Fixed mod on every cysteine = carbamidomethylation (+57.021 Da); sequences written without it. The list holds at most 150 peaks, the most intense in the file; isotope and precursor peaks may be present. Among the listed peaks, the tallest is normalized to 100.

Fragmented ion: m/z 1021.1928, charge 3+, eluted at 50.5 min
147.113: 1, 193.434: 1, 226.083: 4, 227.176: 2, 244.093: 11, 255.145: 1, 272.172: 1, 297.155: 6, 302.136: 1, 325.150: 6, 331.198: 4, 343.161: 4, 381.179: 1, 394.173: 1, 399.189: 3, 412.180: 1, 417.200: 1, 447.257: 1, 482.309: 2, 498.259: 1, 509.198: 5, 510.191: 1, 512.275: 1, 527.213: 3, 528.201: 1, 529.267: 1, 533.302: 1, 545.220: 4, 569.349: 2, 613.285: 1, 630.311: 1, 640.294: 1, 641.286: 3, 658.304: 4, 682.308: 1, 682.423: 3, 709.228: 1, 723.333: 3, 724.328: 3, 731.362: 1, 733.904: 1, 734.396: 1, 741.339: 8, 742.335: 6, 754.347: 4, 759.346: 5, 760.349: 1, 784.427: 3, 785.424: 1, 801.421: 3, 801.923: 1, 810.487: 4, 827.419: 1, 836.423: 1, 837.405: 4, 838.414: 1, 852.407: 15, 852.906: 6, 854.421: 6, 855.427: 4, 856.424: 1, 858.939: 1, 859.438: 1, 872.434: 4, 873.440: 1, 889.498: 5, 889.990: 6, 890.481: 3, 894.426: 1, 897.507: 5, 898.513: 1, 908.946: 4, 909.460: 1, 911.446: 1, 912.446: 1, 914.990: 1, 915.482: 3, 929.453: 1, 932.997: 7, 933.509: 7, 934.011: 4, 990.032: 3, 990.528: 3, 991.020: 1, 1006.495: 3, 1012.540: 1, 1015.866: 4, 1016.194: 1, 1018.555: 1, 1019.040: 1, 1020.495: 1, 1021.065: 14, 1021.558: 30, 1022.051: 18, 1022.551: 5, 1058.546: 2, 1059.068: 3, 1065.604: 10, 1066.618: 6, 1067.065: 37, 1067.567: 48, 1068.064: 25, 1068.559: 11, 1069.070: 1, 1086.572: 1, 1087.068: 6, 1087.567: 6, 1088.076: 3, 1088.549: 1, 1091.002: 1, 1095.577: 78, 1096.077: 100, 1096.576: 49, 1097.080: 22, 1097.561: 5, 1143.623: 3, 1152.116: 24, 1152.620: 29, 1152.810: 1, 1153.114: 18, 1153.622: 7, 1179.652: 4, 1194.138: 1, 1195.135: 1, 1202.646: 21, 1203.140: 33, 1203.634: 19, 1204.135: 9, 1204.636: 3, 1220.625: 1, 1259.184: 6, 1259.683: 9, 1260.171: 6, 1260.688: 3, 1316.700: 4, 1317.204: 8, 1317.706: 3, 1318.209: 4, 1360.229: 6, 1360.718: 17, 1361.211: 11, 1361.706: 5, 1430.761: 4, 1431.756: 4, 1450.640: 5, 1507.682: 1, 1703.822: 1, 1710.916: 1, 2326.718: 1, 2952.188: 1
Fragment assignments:
* 272.172 = y2
* 482.309 = y4
* 569.349 = y5
* 682.423 = y6
* 810.487 = y8
* 897.507 = y9
* 1065.604 = y11
* 533.302 = y11++
* 1179.652 = y12
* 733.904 = y14++
* 784.427 = y15++
* 889.498 = y17++
* 932.997 = y18++
* 990.032 = y19++
* 1018.555 = y20++
* 1067.065 = y21++
* 1095.577 = y22++
* 1152.116 = y23++
* 1202.646 = y24++
* 1259.184 = y25++
* 1316.700 = y26++
* 1360.229 = y27++
* 244.093 = b2
* 343.161 = b3
* 545.220 = b5
* 658.304 = b6
* 759.346 = b7
* 872.434 = b8
* 929.453 = b9
* 255.145 = y2-NH3
* 1058.546 = y21-NH3++
* 1086.572 = y22-H2O++
* 1087.068 = y22-NH3++
* 1143.623 = y23-NH3++
* 1194.138 = y24-NH3++
* 226.083 = b2-H2O
* 325.150 = b3-H2O
* 412.180 = b4-H2O
* 527.213 = b5-H2O
* 528.201 = b5-NH3
* 640.294 = b6-H2O
* 641.286 = b6-NH3
* 741.339 = b7-H2O
* 854.421 = b8-H2O
* 911.446 = b9-H2O
* 912.446 = b9-NH3
* 630.311 = a6
* 731.362 = a7
* 302.136 = int(VSD)
* 417.200 = int(SDLT)
* 760.349 = b7 isotope
* 855.427 = b8-H2O isotope
* 856.424 = b8-H2O 2nd isotope
* 873.440 = b8 isotope
* 898.513 = y9 isotope
* 990.528 = y19++ isotope
* 1067.567 = y21++ isotope
* 1068.064 = y21++ 2nd isotope
* 1068.559 = y21++ 3rd isotope
* 1087.567 = y22-NH3++ isotope
* 1088.076 = y22-NH3++ 2nd isotope
* 1096.077 = y22++ isotope
* 1096.576 = y22++ 2nd isotope
* 1097.080 = y22++ 3rd isotope
* 1152.620 = y23++ isotope
* 1153.114 = y23++ 2nd isotope
* 1153.622 = y23++ 3rd isotope
* 1203.140 = y24++ isotope
* 1203.634 = y24++ 2nd isotope
* 1204.135 = y24++ 3rd isotope
* 1259.683 = y25++ isotope
* 1317.204 = y26++ isotope
* 1317.706 = y26++ 2nd isotope
* 1318.209 = y26++ 3rd isotope
Matches:
* ENVSDLTLGPGNSPITRMNPASGALSPLPR: 99%
Elemental formula: C130H217N39O44S
Calculated monoisotopic mass: 3060.5662 Da
Error: -3.2 ppm
Backbone bonds with an ion: 22 of 29
From protein: AMMECR1-like protein (AMMECR1L, Q6DCA0)
Residues: 62-91
Neutral mass: 3060.557 Da

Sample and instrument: The specimen is from Homo sapiens. Digest: trypsin. The technique used to fragment the peptides was HCD.